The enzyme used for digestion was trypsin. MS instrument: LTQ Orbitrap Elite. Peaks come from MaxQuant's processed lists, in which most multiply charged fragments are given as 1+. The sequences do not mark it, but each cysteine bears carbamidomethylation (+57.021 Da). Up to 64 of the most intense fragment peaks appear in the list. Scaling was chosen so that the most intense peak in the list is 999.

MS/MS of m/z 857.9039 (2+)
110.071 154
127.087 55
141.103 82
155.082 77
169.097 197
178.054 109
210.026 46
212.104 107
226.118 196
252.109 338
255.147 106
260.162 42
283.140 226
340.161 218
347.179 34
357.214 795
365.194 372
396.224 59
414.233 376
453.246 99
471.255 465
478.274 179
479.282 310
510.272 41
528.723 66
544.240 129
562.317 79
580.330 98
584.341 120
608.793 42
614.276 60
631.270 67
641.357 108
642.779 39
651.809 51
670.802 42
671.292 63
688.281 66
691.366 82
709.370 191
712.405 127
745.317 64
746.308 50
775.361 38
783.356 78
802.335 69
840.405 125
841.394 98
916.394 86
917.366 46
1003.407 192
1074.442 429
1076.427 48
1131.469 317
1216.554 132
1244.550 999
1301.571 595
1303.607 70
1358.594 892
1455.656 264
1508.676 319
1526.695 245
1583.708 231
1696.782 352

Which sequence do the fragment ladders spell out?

Precursor m/z = 857.9039, charge = 2+, neutral mass = 1713.793 Da.

In the y series, reading runs from the C-terminus and begins at water plus a proton (19.018):
y(n) 260.162: +241.144 = a mass that would fit L/I + Q
y(n) 357.214: +97.052 = P
y(n) 414.233: +57.019 = G
y(n) 471.255: +57.022 = G
y(n) 584.341: +113.086 = L/I
y(n) 641.357: +57.016 = G
y(n) 712.405: +71.048 = A
Intact peptide (MH+) less the final y ion: 1002.40 = a gap, not read here

The b ladder begins at 1.007 (a proton) and is read from the N-terminus:
b(n) 544.240: +543.233 = a gap, not read here
b(n) 631.270: +87.030 = S
b(n) 688.281: +57.011 = G
b(n) 745.317: +57.036 = G
b(n) 802.335: +57.018 = G
b(n) 1003.407: +201.072 = a mass that would fit N + S
b(n) 1074.442: +71.035 = A
b(n) 1131.469: +57.027 = G
b(n) 1244.550: +113.081 = L/I
b(n) 1301.571: +57.021 = G
b(n) 1358.594: +57.023 = G
b(n) 1455.656: +97.062 = P
b(n) 1526.695: +71.039 = A
b(n) 1583.708: +57.013 = G
Going from the last b ion to the whole peptide (MH+ minus water): 113.08 = L/I

The steps fix [543.233 Da]SGGG[201.072 Da]AGLGGPAGL, where a mass stands for residues that they leave open. Read L as L or I.

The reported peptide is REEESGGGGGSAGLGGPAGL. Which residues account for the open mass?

543.233 = REEE (calculated 543.229)
201.072 = GGS (calculated 201.075)
Its calculated mass is 1713.792 Da, and the precursor gives 1713.793.

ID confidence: very strong, 99%
Fragment annotation: b14 at 1244.550 | b16 at 1358.594 | y4 at 357.214 | b15 at 1301.571 | y6 at 471.255 | b12 at 1074.442 | y5 at 414.233 | b18-H2O at 1508.676 | b13 at 1131.469 | b17 at 1455.656 | b18 at 1526.695 | b19 at 1583.708 | int GGPA at 283.140 | int PA at 169.097 | int GPA at 226.118 | b11 at 1003.407 | a14 at 1216.554 | b4 at 544.240 | y9 at 712.405 | y7 at 584.341 | y8 at 641.357 | int GGP at 212.104 | int PA-CO at 141.103 | b19-H2O²⁺ at 783.356 | int GP at 155.082 | b8 at 802.335 | b5 at 631.270 | b12-H2O²⁺ at 528.723 | b6 at 688.281 | b7 at 745.317 | b16-NH3²⁺ at 671.292 | b14-NH3²⁺ at 614.276 | int GP-CO at 127.087 | b16-H2O²⁺ at 670.802 | y3 at 260.162 | b15-NH3²⁺ at 642.779